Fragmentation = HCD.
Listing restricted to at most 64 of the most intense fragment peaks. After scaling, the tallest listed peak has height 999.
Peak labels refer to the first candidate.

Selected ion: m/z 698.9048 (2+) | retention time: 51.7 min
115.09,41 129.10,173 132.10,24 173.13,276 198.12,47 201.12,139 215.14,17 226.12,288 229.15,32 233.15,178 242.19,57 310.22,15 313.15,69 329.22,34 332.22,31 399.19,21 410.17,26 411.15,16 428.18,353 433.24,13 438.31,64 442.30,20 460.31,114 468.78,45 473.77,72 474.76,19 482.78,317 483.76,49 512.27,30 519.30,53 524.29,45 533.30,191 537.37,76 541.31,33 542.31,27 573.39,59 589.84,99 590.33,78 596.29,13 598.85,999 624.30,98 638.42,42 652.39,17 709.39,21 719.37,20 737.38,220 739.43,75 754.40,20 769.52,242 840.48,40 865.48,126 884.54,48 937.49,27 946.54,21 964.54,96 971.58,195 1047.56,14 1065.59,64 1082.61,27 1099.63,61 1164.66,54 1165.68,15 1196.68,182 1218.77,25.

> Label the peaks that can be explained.
132.10 = y1 +L | 233.15 = y2 +T | 332.22 = y3 +V | 460.31 = y4 +K | 573.39 = y5 +L | 769.52 = y7 +PV | 884.54 = y8 +D | 971.58 = y9 +S | 1099.63 = y10 +Q | 1196.68 = y11 +P | 598.85 = y11 2+ | 201.12 = b2 +SL | 937.49 = b9 | 1065.59 = b10 +K | 533.30 = b10 2+ | 1164.66 = b11 +V | 215.14 = y2-H2O | 442.30 = y4-H2O | 1082.61 = y10-NH3 | 541.31 = y10-H2O 2+ | 589.84 = y11-H2O 2+ | 590.33 = y11-NH3 2+ | 524.29 = b10-H2O 2+ | 173.13 = a2 | 198.12 = internal PQ-CO | 226.12 = internal PQ | 242.19 = internal LK | 313.15 = internal PQS | 329.22 = internal KVT | 399.19 = internal SDPV | 428.18 = internal PQSD | 438.31 = internal PVLK | 537.37 = internal PVLKV | 624.30 = internal PQSDPV | 638.42 = internal PVLKVT

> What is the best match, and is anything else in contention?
{"SLPQSDPVLKVTL": "firm, 99%"}

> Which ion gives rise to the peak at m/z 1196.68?
Assignment for m/z 1196.68: y11, i.e. the last 11 residues (PQSDPVLKVTL), charge 1+.

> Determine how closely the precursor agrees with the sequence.
The m/z calculates to 698.9059, so the error is -1.6 ppm.

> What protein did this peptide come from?
Glyoxalase domain-containing protein 4 (GLOD4, Q9HC38), residues 146 to 158.